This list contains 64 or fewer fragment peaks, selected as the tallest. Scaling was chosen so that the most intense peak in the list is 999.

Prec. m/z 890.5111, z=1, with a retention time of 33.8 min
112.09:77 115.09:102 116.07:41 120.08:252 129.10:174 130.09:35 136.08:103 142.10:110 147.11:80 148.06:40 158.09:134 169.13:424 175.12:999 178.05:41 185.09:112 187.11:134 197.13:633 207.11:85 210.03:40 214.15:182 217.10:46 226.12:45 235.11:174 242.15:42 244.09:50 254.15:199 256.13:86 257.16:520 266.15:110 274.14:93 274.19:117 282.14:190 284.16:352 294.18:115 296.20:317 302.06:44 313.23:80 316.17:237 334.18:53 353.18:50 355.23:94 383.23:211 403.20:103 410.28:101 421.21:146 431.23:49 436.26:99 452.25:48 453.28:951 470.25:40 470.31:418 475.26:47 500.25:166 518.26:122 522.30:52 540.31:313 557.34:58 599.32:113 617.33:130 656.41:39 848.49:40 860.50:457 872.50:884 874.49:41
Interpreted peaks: 175.12 -> y1; 274.19 -> y2; 470.31 -> y4; 557.34 -> y5; 656.41 -> y6; 235.11 -> b2; 334.18 -> b3; 421.21 -> b4; 518.26 -> b5; 617.33 -> b6; 453.28 -> y4-NH3; 540.31 -> y5-NH3; 403.20 -> b4-H2O; 500.25 -> b5-H2O; 599.32 -> b6-H2O; 207.11 -> a2; 872.50 -> precursor-H2O; 169.13 -> internal PV-CO; 185.09 -> internal SP; 187.11 -> internal SV; 197.13 -> internal PV; 256.13 -> internal SVS-H2O; 266.15 -> internal VSP-H2O; 274.14 -> internal SVS; 284.16 -> internal VSP; 296.20 -> internal PVV; 383.23 -> internal VSPV; 112.09 -> immonium R-NH3; 120.08 -> immonium F
Proposed sequence: FSVSPVVR
Reliability: confident
Modifications: none | Calculated monoisotopic mass: 889.5022 Da | Share of listed intensity explained: 67% | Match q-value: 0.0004 | Measured neutral mass: 889.504 Da | Order not fixed by the main ion series: F1-S2

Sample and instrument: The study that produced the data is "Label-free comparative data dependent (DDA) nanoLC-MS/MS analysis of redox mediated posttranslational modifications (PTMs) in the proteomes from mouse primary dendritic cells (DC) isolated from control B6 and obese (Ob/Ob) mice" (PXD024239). Taxon: Mus musculus. Enzyme: trypsin. Instrument = Q Exactive HF.